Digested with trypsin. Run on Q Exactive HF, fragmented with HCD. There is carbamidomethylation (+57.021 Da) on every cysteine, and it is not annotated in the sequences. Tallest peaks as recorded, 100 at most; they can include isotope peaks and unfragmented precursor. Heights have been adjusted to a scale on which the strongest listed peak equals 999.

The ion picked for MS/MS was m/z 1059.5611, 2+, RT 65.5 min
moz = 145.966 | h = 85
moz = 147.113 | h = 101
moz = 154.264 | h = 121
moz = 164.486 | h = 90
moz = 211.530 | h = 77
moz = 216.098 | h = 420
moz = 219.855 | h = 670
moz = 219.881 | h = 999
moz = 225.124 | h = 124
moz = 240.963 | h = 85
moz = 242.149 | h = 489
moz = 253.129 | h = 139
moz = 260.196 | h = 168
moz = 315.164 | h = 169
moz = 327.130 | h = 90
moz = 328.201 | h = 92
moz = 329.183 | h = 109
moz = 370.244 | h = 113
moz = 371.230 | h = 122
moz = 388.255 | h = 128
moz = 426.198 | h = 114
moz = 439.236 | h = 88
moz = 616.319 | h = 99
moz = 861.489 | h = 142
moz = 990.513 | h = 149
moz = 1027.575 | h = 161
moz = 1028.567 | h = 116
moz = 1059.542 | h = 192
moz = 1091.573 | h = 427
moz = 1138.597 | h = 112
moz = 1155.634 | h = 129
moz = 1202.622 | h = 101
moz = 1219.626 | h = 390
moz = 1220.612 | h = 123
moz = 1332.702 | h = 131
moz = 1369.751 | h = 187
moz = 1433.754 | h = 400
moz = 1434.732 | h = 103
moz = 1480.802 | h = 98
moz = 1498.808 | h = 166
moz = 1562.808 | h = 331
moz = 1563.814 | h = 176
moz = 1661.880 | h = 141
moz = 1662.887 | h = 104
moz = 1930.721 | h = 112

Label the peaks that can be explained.
242.15 -> b2, 1091.57 -> y9, 216.10 -> internal QS, 1433.75 -> y12, 1219.63 -> y10, 1562.81 -> y13, 1563.81 -> y13 isotope, 315.16 -> internal SQV, 260.20 -> y2, 1498.81 -> y13-CH4SO, 1027.58 -> y9-CH4SO, 990.51 -> y8, 861.49 -> y7, 1661.88 -> y14, 1332.70 -> y11, 1155.63 -> y10-CH4SO, 388.26 -> y3, 225.12 -> b2-NH3, 371.23 -> y3-NH3, 370.24 -> y3-H2O, 329.18 -> b3, 1662.89 -> y14 isotope, 1202.62 -> y10-NH3, 147.11 -> y1, 439.24 -> b4-H2O

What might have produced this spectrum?
LQSQVETLQTEIM[+15.9949]NVQIK
Posterior probability: 99%
Runners-up: none